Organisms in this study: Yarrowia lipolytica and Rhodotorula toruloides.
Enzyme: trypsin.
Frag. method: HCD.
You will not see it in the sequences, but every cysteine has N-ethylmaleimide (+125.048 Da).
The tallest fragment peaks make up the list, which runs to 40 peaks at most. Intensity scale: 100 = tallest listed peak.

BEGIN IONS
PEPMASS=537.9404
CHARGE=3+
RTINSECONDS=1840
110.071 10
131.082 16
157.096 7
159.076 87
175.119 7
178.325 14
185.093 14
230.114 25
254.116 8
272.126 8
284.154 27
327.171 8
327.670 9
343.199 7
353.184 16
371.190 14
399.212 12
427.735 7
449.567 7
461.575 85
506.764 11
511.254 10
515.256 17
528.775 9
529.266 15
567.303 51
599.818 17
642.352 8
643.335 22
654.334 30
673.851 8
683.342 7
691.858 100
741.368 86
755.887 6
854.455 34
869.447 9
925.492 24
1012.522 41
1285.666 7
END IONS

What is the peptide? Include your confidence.
TGAPSSVSAISSPAHSR, 99%

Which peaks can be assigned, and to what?
imm H = 110.071, a2 = 131.082, int. PS-CO = 157.096, b2 = 159.076, y1 = 175.119, int. PS = 185.093, b3 = 230.114, int. PSS-H2O = 254.116, int. PSS = 272.126, y5²⁺ = 284.154, b4 = 327.171, y6²⁺ = 327.670, y7²⁺ = 371.190, y3 = 399.212, y8²⁺ = 427.735, y14³⁺ = 461.575, y10²⁺ = 506.764, int. PSSVSA = 529.266, y5 = 567.303, y12²⁺ = 599.818, y13²⁺ = 643.335, y6 = 654.334, y14-NH3²⁺ = 683.342, y14²⁺ = 691.858, y7 = 741.368, y16²⁺ = 755.887, y8 = 854.455, y9 = 925.492, y10 = 1012.522, y13 = 1285.666